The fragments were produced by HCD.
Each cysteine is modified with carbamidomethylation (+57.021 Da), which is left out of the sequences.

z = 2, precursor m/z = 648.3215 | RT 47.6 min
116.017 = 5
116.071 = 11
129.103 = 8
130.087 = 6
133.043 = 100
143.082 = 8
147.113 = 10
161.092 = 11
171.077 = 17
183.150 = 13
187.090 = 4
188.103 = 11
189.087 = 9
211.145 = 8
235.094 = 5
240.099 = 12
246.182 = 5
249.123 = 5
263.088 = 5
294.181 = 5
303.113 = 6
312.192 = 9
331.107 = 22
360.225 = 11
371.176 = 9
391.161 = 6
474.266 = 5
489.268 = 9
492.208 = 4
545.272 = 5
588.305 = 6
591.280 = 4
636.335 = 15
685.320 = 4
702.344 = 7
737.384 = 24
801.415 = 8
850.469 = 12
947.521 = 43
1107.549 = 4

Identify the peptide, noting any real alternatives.
- STCPLTFENVK 0.99

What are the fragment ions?
mz,ion
129.10,y1-H2O
130.09,y1-NH3
133.04,immonium C(cam)
147.11,y1
161.09,a2
171.08,b2-H2O
183.15,int PL-CO
189.09,b2
211.15,int PL
246.18,y2
249.12,int TF
294.18,int PLT-H2O
312.19,int PLT
331.11,b3-H2O
360.23,y3
371.18,int CPL
391.16,int FEN
474.27,y8^2
489.27,y4
492.21,int TFEN
545.27,y9-H2O^2
588.31,int PLTFE
636.34,y5
702.34,int PLTFEN
737.38,y6
850.47,y7
947.52,y8
1107.55,y9